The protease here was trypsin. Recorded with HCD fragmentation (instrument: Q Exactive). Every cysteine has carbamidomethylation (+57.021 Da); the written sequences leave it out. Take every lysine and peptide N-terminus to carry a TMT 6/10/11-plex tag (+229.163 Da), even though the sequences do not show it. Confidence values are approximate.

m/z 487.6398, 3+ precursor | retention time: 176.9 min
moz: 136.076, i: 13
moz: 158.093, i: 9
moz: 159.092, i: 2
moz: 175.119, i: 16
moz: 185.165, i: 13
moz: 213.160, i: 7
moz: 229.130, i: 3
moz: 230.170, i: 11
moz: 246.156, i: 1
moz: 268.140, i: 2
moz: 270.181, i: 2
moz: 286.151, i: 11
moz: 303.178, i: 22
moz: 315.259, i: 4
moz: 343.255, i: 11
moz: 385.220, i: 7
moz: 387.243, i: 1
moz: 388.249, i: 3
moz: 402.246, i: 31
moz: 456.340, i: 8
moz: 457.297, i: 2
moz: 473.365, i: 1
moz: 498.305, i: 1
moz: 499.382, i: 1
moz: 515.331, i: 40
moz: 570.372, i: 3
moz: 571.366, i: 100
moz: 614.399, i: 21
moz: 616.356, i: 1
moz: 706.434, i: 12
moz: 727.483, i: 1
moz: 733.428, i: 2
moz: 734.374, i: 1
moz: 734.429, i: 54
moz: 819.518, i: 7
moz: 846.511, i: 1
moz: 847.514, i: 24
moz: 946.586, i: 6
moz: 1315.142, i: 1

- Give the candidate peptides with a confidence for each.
  LLDYLVIVGAR 0.99

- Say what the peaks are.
  Y immonium at 136.08; y1-NH3 at 158.09; y1 at 175.12; internal LV-CO at 185.17; internal LV at 213.16; y2-NH3 at 229.13; intact tag at 230.17; y2 at 246.16; internal IVG at 270.18; y3-NH3 at 286.15; y3 at 303.18; a1 at 315.26; b1 at 343.26; y4-NH3 at 385.22; y4 at 402.25; b2 at 456.34; y5-NH3 at 498.31; y5 at 515.33; b3 at 571.37; y6 at 614.40; a4 at 706.43; y7 at 727.48; b4 at 734.43; a5 at 819.52; b5 at 847.51; b6 at 946.59

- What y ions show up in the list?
  y1, y2, y3, y4, y5, y6 and y7.

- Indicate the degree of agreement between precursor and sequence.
  Error in ppm: +0.7 (calculated m/z 487.6395).

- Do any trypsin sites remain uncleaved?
  None were missed.